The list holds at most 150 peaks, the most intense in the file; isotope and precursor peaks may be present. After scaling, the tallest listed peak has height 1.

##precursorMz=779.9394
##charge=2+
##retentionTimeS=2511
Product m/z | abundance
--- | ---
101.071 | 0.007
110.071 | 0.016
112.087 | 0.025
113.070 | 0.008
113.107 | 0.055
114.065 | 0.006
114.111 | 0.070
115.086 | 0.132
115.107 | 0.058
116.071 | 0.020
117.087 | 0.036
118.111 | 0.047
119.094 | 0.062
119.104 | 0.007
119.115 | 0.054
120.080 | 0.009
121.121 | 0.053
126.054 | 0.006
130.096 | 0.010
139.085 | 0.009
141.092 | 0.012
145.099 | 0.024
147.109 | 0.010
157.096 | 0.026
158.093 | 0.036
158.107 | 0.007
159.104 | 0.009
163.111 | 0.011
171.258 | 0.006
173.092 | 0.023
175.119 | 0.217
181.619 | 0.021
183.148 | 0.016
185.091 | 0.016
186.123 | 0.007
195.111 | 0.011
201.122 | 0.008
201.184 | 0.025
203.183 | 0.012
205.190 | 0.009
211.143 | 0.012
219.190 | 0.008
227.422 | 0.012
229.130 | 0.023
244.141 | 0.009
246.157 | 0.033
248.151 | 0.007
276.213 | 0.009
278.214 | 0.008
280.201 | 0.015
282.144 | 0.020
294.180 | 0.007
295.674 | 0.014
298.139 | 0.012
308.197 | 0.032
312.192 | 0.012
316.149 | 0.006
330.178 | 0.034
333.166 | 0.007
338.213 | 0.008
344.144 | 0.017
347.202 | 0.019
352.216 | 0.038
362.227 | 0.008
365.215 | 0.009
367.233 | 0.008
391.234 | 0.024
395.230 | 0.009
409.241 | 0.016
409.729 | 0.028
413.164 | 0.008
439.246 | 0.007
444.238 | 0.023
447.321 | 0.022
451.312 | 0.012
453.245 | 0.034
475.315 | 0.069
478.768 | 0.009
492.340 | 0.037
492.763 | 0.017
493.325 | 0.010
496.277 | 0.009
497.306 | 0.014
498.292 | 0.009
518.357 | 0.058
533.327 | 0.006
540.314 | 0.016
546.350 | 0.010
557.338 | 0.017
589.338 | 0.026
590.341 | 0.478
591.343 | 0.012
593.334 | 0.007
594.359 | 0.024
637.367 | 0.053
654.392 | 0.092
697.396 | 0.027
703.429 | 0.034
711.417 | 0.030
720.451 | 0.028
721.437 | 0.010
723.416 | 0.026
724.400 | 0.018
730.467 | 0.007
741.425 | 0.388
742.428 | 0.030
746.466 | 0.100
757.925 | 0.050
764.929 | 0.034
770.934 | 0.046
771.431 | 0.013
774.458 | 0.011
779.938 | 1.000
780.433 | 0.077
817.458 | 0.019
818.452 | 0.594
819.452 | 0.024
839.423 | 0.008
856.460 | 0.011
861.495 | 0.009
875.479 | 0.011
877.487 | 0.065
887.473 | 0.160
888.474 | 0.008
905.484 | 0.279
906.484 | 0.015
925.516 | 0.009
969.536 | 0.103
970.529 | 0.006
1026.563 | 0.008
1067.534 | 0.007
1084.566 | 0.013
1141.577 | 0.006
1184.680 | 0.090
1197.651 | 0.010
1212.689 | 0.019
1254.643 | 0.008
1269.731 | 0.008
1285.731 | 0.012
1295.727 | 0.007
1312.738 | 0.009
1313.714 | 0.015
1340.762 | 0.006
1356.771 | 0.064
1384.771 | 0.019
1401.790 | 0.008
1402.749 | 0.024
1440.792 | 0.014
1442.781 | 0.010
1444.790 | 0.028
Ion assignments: no ion series assigned
Interpretation: unassigned
Measured neutral mass: 1557.864 Da

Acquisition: The sample material stems from Capra hircus. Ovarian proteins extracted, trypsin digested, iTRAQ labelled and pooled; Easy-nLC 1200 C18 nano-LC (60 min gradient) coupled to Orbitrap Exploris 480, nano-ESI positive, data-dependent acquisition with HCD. The sample: strain: Anhui white goat; material: ovary; itraq mix: prepubertal and pubertal ovaries. Cleavage enzyme: trypsin.